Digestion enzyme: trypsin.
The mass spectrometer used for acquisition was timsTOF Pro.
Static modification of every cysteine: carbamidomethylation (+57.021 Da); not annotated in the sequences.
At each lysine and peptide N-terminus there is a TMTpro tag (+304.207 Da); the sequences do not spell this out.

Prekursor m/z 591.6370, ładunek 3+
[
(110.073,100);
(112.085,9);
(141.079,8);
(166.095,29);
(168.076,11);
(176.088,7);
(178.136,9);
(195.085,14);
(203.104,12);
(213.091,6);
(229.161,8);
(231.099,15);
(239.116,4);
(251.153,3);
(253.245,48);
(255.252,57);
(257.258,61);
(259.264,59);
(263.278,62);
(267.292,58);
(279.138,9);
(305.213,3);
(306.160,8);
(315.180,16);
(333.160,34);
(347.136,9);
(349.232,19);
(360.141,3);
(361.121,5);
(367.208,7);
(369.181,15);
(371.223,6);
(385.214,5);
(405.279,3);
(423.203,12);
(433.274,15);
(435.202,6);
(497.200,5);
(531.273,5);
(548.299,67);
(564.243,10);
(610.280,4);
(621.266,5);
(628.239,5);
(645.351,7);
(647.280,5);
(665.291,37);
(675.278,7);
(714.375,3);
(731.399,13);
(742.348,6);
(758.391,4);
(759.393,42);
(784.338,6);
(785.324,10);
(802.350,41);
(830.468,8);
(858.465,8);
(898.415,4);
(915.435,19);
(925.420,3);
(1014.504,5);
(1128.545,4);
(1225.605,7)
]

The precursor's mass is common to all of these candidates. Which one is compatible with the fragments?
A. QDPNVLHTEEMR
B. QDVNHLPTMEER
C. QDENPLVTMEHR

The answer is QDPNVLHTEEMR, option A. Match counts for b and y ions: 14 for A, 5 for B and 3 for C.

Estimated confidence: near certain
Peak annotations: 110.073 H immonium | 548.299 b2 | 759.393 b4 | 802.350 y6 | 665.291 y5 | 915.435 y7 | 433.274 b1 | 731.399 a4 | 785.324 y6-NH3 | 564.243 y4 | 858.465 b5 | 830.468 a5 | 306.160 y2 | 1225.605 y10 | 645.351 b3 | 784.338 y6-H2O | 435.202 y3 | 1014.504 y8 | 497.200 internal-HTEE | 531.273 b2-NH3 | 647.280 y5-H2O | 1128.545 y9 | 898.415 y7-NH3 | 360.141 internal-TEE | 305.213 intact tag | 405.279 a1